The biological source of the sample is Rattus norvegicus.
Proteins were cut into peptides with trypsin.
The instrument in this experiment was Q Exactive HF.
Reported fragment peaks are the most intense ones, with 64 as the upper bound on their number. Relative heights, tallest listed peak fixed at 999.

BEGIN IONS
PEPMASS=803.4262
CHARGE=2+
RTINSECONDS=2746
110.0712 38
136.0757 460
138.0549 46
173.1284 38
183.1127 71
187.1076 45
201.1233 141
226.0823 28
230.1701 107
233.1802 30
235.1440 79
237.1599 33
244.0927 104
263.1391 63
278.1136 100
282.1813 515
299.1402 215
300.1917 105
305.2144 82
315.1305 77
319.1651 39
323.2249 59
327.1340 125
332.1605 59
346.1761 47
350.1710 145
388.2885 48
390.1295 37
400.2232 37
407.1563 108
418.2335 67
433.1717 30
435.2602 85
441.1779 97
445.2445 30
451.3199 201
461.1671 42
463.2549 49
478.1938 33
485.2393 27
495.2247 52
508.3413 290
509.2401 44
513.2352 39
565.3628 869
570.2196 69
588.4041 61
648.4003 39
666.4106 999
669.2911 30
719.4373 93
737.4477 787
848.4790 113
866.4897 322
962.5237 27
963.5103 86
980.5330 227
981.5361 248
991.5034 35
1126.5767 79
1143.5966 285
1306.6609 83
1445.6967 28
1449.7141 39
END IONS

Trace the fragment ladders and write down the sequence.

In neutral form, the 2+ precursor at m/z 803.4262 has a mass of 1604.838 Da.

y-ion series, C-terminus onward, starting at 19.018 (water plus a proton):
y1 451.3199: +432.3021 = K(+304.21)
y2 508.3413: +57.0214 = G
y3 565.3628: +57.0215 = G
y4 666.4106: +101.0478 = T
y5 737.4477: +71.0371 = A
y6 866.4897: +129.0420 = E
y7 980.5330: +114.0433 = N
y8 1143.5966: +163.0636 = Y
y9 1306.6609: +163.0643 = Y
The gap from the last y ion to the whole peptide (MH+) is 299.18, which corresponds to an unassigned stretch

From the N-terminus, the b series, with one proton (1.007) as its origin:
b2 201.1233: +200.1160 = a gap that fits L/I + S, or T + V (order open)
b3 300.1917: +99.0684 = V
b4 463.2549: +163.0632 = Y

So far the sequence reads <200.1160>VYYNEATGGK(tmtpro), with masses in place of the unread parts.

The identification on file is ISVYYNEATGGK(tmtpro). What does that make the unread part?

200.1160 Da is IS, whose residues add up to 200.116.
Whole peptide: calculated 1604.837 Da, measured 1604.838.

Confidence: 99%
Peak annotations: imm. Y at 136.0757 | a2 at 173.1284 | b2-H2O at 183.1127 | SV internal at 187.1076 | b2 at 201.1233 | NE-H2O internal at 226.0823 | VY-CO internal at 235.1440 | NE internal at 244.0927 | VY internal at 263.1391 | YN internal at 278.1136 | b3-H2O at 282.1813 | YY-CO internal at 299.1402 | b3 at 300.1917 | intact tag at 305.2144 | NEA internal at 315.1305 | YY internal at 327.1340 | SVY-H2O internal at 332.1605 | SVY internal at 350.1710 | YNE internal at 407.1563 | a4 at 435.2602 | YYN internal at 441.1779 | b4-H2O at 445.2445 | y1 at 451.3199 | b4 at 463.2549 | YNEA internal at 478.1938 | y2 at 508.3413 | SVYY internal at 513.2352 | y3 at 565.3628 | YYNE internal at 570.2196 | y4-H2O at 648.4003 | y4 at 666.4106 | y5-H2O at 719.4373 | y5 at 737.4477 | y6-H2O at 848.4790 | y6 at 866.4897 | y7-H2O at 962.5237 | y7-NH3 at 963.5103 | y7 at 980.5330 | y7 isotope at 981.5361 | y8-NH3 at 1126.5767 | y8 at 1143.5966 | y9 at 1306.6609